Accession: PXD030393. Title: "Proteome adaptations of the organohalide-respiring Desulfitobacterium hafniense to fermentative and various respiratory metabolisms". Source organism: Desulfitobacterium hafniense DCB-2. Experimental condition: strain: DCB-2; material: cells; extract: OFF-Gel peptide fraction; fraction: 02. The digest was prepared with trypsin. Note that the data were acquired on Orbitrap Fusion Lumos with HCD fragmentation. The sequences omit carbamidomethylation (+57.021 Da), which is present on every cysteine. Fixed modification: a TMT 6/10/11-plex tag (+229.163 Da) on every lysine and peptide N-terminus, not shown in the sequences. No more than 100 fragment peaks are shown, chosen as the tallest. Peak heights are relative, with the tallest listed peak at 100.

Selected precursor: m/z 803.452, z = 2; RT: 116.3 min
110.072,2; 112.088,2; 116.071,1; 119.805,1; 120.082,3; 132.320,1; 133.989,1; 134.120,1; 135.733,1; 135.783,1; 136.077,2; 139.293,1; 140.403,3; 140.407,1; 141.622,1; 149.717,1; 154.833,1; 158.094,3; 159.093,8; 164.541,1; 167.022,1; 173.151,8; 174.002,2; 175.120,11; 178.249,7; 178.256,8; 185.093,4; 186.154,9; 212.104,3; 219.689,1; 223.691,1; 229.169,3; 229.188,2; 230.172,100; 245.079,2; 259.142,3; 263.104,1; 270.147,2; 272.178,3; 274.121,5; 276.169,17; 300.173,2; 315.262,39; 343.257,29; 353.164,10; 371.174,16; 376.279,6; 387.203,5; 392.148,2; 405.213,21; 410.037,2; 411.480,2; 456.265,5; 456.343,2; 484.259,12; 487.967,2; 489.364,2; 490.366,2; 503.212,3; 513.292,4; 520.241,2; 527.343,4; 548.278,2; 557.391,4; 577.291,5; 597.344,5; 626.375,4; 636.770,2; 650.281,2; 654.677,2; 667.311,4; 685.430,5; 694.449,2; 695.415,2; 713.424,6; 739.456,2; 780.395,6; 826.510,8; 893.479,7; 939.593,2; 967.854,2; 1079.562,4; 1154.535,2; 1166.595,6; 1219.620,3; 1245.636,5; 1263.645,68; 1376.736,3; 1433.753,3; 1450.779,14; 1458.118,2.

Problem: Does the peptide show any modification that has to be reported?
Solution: Modifications to report: none.

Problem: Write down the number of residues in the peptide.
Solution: 11 residues in total.

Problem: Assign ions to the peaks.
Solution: 175.12: y1, 276.17: y2, 405.21: y3, 520.24: y4, 667.31: y5, 780.40: y6, 893.48: y7, 1079.56: y8, 1166.60: y9, 1263.65: y10, 343.26: b1, 527.34: b3, 713.42: b4, 826.51: b5, 939.59: b6, 158.09: y1-NH3, 259.14: y2-NH3, 387.20: y3-H2O, 503.21: y4-NH3, 650.28: y5-NH3, 1245.64: y10-H2O, 695.42: b4-H2O, 315.26: a1, 685.43: a4, 185.09: PS internal, 245.08: DE internal, 263.10: FD internal, 272.18: WI-CO internal, 274.12: SW internal, 300.17: WI internal, 353.16: PSW-H2O internal, 371.17: PSW internal, 392.15: FDE internal, 484.26: PSWI internal, 597.34: PSWII internal, 112.09: R-NH3 immonium, 120.08: F immonium, 159.09: W immonium, 230.17: tag ion

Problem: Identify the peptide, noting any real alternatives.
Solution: IPSWIIFDETR
Estimated confidence: very strong

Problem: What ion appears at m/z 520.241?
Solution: What appears at m/z 520.241 is y4, namely the last 4 residues (DETR), charge 1+.

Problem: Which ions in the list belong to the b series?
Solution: b1, b3, b4, b5 and b6.

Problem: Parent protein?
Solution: Fumarate reductase/succinate dehydrogenase flavoprotein domain protein (Dhaf_2538, B8FUF1), residues 414 to 424.